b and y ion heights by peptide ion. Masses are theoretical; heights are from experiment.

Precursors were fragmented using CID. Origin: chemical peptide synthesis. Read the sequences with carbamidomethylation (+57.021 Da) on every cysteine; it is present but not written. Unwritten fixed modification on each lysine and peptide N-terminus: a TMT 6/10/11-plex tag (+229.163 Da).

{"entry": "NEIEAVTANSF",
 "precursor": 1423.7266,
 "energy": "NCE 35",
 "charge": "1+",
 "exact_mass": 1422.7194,
 "peaks": [[885.488, 100, "b6"], [786.419, 70, "b5"], [715.382, 54, "b4"], [1258.648, 53, "b10"], [1171.616, 48, "b9"], [986.536, 38, "b7"], [1057.573, 28, "b8"], [586.340, 19, "b3"], [473.256, 16, "b2"], [709.352, 3, "y7"], [951.478, 1, "y9"]]}

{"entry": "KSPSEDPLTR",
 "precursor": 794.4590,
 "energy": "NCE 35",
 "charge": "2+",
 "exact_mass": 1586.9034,
 "peaks": [[730.373, 100, "y6"], [1102.615, 71, "b6"], [486.303, 65, "y4"], [551.811, 4, "b6²⁺"], [587.428, 4, "b1"], [674.460, 4, "b2"], [987.588, 4, "b5"], [601.330, 2, "y5"], [1001.490, 2, "y9"], [1413.799, 2, "b9"], [656.879, 1, "b8²⁺"], [914.458, 1, "y8"]]}

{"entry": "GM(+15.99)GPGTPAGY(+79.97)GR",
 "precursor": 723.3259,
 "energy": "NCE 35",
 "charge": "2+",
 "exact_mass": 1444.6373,
 "peaks": [[700.281, 100, "y6"], [746.370, 55, "b6"], [955.403, 40, "y9"], [491.249, 25, "b3"], [1012.425, 21, "y10"], [532.192, 20, "y4"], [434.227, 18, "b2"], [645.323, 17, "b5"], [914.460, 17, "b8"], [858.351, 15, "y8"], [287.192, 14, "b1"], [801.329, 14, "y7"], [603.229, 11, "y5"], [1271.533, 9, "b11"], [1214.511, 5, "b10"], [475.170, 4, "y3"], [588.301, 4, "b4"], [971.482, 4, "b9"], [1159.460, 4, "y11"], [232.140, 3, "y2"], [843.423, 2, "b7"]]}

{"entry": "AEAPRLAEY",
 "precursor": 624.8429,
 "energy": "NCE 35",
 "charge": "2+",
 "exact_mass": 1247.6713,
 "peaks": [[534.306, 100, "b8²⁺"], [819.436, 42, "y7"], [430.250, 39, "b2"], [501.287, 27, "b3"], [377.724, 22, "b5²⁺"], [469.785, 17, "b7²⁺"], [748.399, 16, "y6"], [948.479, 16, "y8"], [301.207, 11, "b1"], [434.266, 7, "b6²⁺"], [182.081, 1, "y1"], [598.340, 1, "b4"], [651.346, 1, "y5"], [754.441, 1, "b5"], [938.562, 1, "b7"], [1067.605, 1, "b8"]]}

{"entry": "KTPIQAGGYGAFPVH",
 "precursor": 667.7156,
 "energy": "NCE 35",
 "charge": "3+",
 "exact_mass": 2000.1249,
 "peaks": [[825.474, 100, "b12²⁺"], [751.940, 76, "b11²⁺"], [923.535, 55, "b14²⁺"], [716.422, 22, "b10²⁺"], [688.476, 11, "b2"], [352.198, 9, "y3"], [513.839, 8, "b5²⁺"], [606.379, 7, "b8²⁺"], [874.001, 5, "b13²⁺"], [449.810, 4, "b4²⁺"], [549.358, 4, "b6²⁺"], [577.869, 4, "b7²⁺"], [499.266, 3, "y4"], [847.410, 3, "y8"], [898.613, 2, "b4"], [344.742, 1, "b2²⁺"], [587.428, 1, "b1"], [627.325, 1, "y6"], [904.431, 1, "y9"], [975.468, 1, "y10"]]}

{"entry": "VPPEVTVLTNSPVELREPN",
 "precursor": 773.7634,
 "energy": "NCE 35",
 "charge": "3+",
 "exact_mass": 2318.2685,
 "peaks": [[1045.588, 100, "b17²⁺"], [981.067, 69, "b16²⁺"], [515.257, 55, "y4"], [953.505, 36, "y8"], [757.384, 33, "y6"], [628.341, 24, "y5"], [951.571, 18, "b7"], [684.859, 17, "y12²⁺"], [1040.537, 13, "y9"], [1064.655, 12, "b8"], [329.239, 10, "b1"], [751.455, 8, "b5"], [477.256, 6, "y8²⁺"], [834.452, 6, "y15²⁺"], [1279.746, 6, "b10"], [1366.778, 6, "b11"], [230.114, 5, "y2"], [652.387, 5, "b4"], [734.394, 5, "y13²⁺"], [852.503, 5, "b6"], [1154.580, 5, "y10"], [426.291, 4, "b2"], [1165.703, 4, "b9"], [359.156, 3, "y3"], [856.452, 3, "y7"], [898.973, 3, "y16²⁺"], [520.772, 2, "y9²⁺"], [784.918, 2, "y14²⁺"], [947.499, 2, "y17²⁺"], [1255.628, 2, "y11"], [1368.712, 2, "y12"], [314.674, 1, "y5²⁺"], [428.730, 1, "y7²⁺"], [577.794, 1, "y10²⁺"]]}

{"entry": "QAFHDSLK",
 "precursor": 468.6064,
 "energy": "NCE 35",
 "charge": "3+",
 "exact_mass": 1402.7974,
 "peaks": [[414.742, 100, "y5²⁺"], [576.392, 91, "y3"], [376.276, 83, "y1"], [691.419, 38, "y4"], [357.200, 33, "b4²⁺"], [489.360, 22, "y2"], [458.230, 17, "b6²⁺"], [429.266, 12, "b2"], [514.772, 7, "b7²⁺"], [488.277, 2, "y6²⁺"], [523.795, 2, "y7²⁺"], [713.393, 2, "b4"], [828.478, 1, "y5"]]}

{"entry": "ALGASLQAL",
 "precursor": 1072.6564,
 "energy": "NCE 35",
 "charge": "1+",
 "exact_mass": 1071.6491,
 "peaks": [[941.562, 100, "b8"], [870.525, 88, "b7"], [742.466, 31, "b6"], [629.382, 27, "b5"], [542.350, 18, "b4"], [471.313, 11, "b3"], [414.291, 8, "b2"], [772.456, 5, "y8"]]}